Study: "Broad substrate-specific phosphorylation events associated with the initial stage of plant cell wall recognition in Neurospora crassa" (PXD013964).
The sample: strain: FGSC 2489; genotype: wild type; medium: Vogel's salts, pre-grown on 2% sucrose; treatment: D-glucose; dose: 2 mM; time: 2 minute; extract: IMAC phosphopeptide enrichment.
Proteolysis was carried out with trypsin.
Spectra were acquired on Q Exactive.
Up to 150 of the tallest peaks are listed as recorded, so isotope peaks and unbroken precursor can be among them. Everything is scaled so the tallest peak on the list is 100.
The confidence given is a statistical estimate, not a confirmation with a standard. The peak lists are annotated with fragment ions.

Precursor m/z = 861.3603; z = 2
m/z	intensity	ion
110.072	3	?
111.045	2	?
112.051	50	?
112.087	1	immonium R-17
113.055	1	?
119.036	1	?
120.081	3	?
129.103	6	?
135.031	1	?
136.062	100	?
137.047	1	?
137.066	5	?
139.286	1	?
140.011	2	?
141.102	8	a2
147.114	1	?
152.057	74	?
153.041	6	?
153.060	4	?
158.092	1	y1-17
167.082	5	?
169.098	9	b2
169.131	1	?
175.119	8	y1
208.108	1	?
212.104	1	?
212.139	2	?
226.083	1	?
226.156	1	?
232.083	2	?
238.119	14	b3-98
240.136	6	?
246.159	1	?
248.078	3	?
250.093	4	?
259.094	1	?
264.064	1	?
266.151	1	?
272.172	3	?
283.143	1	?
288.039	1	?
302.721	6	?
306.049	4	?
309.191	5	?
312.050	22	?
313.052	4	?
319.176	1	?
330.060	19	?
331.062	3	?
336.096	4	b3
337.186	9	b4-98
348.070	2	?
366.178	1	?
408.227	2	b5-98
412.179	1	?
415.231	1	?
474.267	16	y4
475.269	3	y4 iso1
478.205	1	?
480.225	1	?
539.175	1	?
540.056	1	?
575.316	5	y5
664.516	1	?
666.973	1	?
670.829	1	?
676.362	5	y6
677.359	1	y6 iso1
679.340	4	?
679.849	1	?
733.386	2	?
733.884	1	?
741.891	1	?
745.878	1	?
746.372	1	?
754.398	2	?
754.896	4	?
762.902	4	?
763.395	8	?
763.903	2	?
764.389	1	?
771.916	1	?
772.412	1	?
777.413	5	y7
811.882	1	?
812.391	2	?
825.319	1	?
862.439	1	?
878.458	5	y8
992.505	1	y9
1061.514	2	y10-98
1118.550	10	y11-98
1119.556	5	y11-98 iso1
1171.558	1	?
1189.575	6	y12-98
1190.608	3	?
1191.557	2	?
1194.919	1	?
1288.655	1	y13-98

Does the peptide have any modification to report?
Yes, it carries phosphorylation on S3 and phosphorylation on S7.

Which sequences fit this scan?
{"APS[Phospho]VAGS[Phospho]NTTTTPTTR": "99%"}

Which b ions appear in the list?
b2 and b3.